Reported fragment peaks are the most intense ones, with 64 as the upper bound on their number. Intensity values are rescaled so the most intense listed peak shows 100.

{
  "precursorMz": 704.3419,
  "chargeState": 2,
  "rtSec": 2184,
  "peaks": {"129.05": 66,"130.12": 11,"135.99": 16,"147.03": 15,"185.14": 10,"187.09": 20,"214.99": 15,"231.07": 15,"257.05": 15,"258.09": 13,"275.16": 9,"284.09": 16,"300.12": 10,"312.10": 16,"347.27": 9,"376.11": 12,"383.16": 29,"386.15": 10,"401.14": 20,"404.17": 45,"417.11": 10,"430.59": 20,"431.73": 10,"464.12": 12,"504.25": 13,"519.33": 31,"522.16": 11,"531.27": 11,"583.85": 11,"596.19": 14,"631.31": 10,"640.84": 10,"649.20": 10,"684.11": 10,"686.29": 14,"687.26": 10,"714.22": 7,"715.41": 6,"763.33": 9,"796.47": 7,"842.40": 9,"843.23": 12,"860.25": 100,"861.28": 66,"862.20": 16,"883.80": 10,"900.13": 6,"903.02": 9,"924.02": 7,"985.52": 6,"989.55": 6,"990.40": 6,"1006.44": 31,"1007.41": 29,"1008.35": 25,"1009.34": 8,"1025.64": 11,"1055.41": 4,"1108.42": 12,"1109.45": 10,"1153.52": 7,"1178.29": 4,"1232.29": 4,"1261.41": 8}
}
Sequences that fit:
1. ADLTFPNANTSEK (secure)
Monoisotopic mass: 1406.6678 Da
Mass error: +1.0 ppm
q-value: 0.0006
From protein: PAN2-PAN3 deadenylation complex catalytic subunit PAN2 (PAN2, A0A974DIV0)
Observed mass: 1406.669 Da
Residues the ladder does not order: A1-D2, A8-N9, T10-E12
Explained peaks: 860.25 y8, 861.28 y8 isotope, 129.05 y1-H2O, 1007.41 y9, 383.16 b4-H2O, 401.14 b4, 430.59 y8 2+, 187.09 b2, 147.03 y1, 504.25 y9 2+, 1108.42 y10, 464.12 y4, 300.12 b3, 649.20 y6, 1109.45 y10 isotope, 763.33 y7, 1261.41 b12, 989.55 y9-H2O

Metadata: Species of origin: Xenopus laevis. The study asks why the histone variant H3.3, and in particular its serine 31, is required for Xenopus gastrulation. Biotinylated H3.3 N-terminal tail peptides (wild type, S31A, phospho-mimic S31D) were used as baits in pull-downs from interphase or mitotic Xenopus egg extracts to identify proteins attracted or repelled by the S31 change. Protease for the digest: trypsin. The fragmentation method was HCD, and the measurements were made on Orbitrap Fusion. Fragment masses are of low resolution, good to about 0.5 m/z.